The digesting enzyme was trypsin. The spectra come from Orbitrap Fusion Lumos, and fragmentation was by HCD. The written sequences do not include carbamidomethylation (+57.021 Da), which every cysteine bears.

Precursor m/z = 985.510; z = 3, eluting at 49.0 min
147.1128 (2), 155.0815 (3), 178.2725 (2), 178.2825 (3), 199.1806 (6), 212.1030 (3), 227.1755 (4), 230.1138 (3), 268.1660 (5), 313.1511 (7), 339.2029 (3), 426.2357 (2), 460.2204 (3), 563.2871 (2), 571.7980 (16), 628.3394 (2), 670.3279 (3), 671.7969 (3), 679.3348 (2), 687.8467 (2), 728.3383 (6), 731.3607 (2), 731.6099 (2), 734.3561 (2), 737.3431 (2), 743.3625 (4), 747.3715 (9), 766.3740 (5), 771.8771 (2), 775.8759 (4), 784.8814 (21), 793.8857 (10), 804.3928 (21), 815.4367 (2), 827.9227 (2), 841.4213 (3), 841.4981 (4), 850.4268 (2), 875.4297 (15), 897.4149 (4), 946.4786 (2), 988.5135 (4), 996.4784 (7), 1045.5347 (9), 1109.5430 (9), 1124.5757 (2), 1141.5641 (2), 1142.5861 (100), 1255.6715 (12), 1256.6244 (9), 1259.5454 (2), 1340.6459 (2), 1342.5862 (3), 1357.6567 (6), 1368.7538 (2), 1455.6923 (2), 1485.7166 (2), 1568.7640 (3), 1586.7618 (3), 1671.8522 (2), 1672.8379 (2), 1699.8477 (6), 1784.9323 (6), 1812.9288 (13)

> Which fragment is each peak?
* 147.1128 = y1
* 563.2871 = y5
* 747.3715 = y7
* 804.3928 = y8
* 875.4297 = y9
* 988.5135 = y10
* 1045.5347 = y11
* 1142.5861 = y12
* 571.7980 = y12 2+
* 1255.6715 = y13
* 628.3394 = y13 2+
* 1368.7538 = y14
* 227.1755 = b2
* 815.4367 = b8
* 946.4786 = b9
* 1109.5430 = b10
* 1357.6567 = b12
* 679.3348 = b12 2+
* 1485.7166 = b13
* 743.3625 = b13 2+
* 1586.7618 = b14
* 793.8857 = b14 2+
* 1699.8477 = b15
* 850.4268 = b15 2+
* 1812.9288 = b16
* 1124.5757 = y12-H2O
* 670.3279 = b12-H2O 2+
* 734.3561 = b13-H2O 2+
* 1568.7640 = b14-H2O
* 784.8814 = b14-H2O 2+
* 841.4213 = b15-H2O 2+
* 199.1806 = a2
* 1671.8522 = a15
* 1784.9323 = a16
* 155.0815 = internal-PG
* 212.1030 = internal-TQ-H2O
* 230.1138 = internal-TQ
* 268.1660 = internal-LPG
* 313.1511 = internal-AGPS
* 339.2029 = internal-PGLA

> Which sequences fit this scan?
LLGSNSSRMYFTQTLLPGLAGPSGEMVK
Certainty: 99%
Not ruled out: none in contention

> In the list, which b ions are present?
b2, b8, b9, b10, b12, b13, b14, b15 and b16.

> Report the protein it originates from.
DNA mismatch repair protein Mlh1 (MLH1, P40692, Homo sapiens), residues 334 to 361.

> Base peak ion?
For m/z 1142.5861, the assignment is y12: the last 12 residues (PGLAGPSGEMVK), charge 1+.

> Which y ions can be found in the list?
y1, y5, y7, y8, y9, y10, y11, y12, y13 and y14.